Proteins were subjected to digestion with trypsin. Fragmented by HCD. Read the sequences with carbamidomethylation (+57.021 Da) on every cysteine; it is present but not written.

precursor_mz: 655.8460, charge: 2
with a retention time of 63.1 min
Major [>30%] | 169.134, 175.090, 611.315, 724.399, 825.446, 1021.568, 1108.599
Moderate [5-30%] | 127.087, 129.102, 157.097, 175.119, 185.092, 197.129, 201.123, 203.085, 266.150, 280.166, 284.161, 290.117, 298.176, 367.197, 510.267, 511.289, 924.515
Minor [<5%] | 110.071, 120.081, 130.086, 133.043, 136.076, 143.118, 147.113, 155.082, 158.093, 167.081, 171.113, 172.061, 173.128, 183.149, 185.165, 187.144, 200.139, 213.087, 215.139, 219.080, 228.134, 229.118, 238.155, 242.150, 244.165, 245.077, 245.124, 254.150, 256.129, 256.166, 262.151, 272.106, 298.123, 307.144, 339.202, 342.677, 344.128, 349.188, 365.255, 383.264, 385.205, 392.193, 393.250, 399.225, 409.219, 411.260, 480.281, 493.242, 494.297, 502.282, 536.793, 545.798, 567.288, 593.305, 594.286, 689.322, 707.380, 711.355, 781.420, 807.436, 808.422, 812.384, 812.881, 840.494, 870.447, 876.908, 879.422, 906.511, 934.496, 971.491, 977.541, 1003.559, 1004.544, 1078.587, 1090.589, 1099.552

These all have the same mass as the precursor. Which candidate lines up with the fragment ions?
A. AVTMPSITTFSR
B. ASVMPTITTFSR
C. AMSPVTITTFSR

C - AMSPVTITTFSR. Matches among the b and y ions: 7 for A, 7 for B and 13 for C.

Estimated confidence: secure
Fragment assignments:
120.08 → F immonium
157.10 → internal-SP-CO
158.09 → y1-NH3
167.08 → internal-SP-H2O
169.13 → internal-PV-CO
173.13 → internal-VT-CO
175.09 → a2
175.12 → y1
185.09 → internal-SP
187.14 → internal-TI-CO
197.13 → internal-PV
201.12 → internal-VT
203.09 → b2
215.14 → internal-TI
219.08 → internal-MS
245.12 → y2-NH3
262.15 → y2
266.15 → internal-SPV-H2O
272.11 → b3-H2O
280.17 → internal-PVT-H2O
284.16 → internal-SPV
290.12 → b3
298.18 → internal-PVT
385.21 → internal-SPVT
392.19 → y3-NH3
409.22 → y3
411.26 → internal-PVTI
493.24 → y4-NH3
502.28 → y9-H2O^2+
510.27 → y4
511.29 → y9^2+
545.80 → y10-H2O^2+
593.31 → y5-H2O
594.29 → y5-NH3
611.32 → y5
724.40 → y6
807.44 → y7-H2O
808.42 → y7-NH3
825.45 → y7
906.51 → y8-H2O
924.52 → y8
1003.56 → y9-H2O
1004.54 → y9-NH3
1021.57 → y9
1090.59 → y10-H2O
1108.60 → y10